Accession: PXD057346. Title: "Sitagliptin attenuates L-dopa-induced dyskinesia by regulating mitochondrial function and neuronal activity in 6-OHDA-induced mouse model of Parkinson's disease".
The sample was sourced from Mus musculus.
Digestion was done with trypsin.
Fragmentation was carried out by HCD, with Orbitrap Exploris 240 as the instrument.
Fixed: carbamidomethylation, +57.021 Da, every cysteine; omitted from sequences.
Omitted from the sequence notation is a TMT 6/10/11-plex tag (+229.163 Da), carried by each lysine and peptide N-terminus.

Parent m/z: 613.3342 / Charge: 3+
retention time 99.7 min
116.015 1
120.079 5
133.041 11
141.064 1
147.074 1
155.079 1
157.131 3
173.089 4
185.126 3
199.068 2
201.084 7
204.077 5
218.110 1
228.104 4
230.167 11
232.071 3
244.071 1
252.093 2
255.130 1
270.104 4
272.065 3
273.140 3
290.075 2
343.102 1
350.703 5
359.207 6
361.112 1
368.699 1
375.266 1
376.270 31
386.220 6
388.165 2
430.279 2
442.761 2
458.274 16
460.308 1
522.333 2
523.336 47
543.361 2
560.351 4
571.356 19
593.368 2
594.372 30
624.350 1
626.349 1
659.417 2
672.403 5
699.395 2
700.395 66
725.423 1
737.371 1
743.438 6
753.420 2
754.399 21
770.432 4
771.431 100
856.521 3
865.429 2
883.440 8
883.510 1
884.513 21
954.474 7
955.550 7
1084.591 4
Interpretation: EVIEAIAECAFK
Confidence: near certain
Molecular formula: C77[13C]8H138N16[15N]2O24S
Theoretical neutral mass: 1837.0061 Da
Intensity explained: 88%
Cleavages seen: 11 of 11
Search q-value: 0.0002
Observed mass: 1836.981 Da
Assigned peaks: y1+ at 376.27, y2+ at 523.34, y3+ at 594.37, y4+ at 754.40, y5+ at 883.44, y6+ at 954.47, b1+ at 359.21, b2+ at 458.27, b3+ at 571.36, b4+ at 700.40, b5+ at 771.43, b6+ at 884.51, b7+ at 955.55, b8+ at 1084.59, y4-NH3+ at 737.37, y5-H2O+ at 865.43, b5-H2O+ at 753.42, a2+ at 430.28, a3+ at 543.36, a4+ at 672.40, a5+ at 743.44, a6+ at 856.52, int(AI-CO) at 157.13, int(EA-CO) at 173.09, int(AI) at 185.13, int(EA) at 201.08, int(CA-CO) at 204.08, int(CA) at 232.07, int(EC-H2O) at 272.07, int(EC) at 290.08, int(AEC-H2O) at 343.10, int(AEC) at 361.11, Imm-F at 120.08, Imm-C(cam) at 133.04, intact tag at 230.17